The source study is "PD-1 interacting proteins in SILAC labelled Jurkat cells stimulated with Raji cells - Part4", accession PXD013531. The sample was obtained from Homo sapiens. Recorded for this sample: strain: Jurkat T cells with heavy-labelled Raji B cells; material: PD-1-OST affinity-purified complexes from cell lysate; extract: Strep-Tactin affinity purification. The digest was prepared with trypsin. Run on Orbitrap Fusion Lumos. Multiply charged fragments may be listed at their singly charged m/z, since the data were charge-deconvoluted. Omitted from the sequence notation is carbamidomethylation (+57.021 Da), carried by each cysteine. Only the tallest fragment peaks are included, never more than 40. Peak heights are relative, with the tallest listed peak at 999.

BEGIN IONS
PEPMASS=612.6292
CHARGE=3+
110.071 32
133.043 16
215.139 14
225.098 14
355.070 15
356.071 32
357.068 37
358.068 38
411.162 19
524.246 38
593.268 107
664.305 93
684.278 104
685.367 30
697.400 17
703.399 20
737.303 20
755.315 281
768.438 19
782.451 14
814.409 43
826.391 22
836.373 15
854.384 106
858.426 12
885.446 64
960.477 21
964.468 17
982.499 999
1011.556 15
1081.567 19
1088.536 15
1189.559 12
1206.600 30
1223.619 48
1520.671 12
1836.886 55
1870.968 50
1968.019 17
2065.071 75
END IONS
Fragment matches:
685.367	y5
814.409	y6 +E
885.446	y7 +A
982.499	y8 +P
1081.567	y9 +V
225.098	b2 +HS
411.162	b4 +AD
524.246	b5 +I
684.278	b6 +C
755.315	b7 +A
854.384	b8 +V
737.303	b7-H2O
836.373	b8-H2O
826.391	a8
110.071	immonium H
133.043	immonium C(cam)
Proposed sequence: HSADICAVPAESHIYR[Label:13C(6)15N(4)]
Estimated confidence: secure, 99%
Mods: a heavy SILAC label on R16; Elemental formula: C72[13C]6H120N20[15N]4O25S; Matched intensity: 70%; Bonds covered: 9 of 15; Protein: Leukocyte antigen CD37 (CD37, P11049); Location: 212-227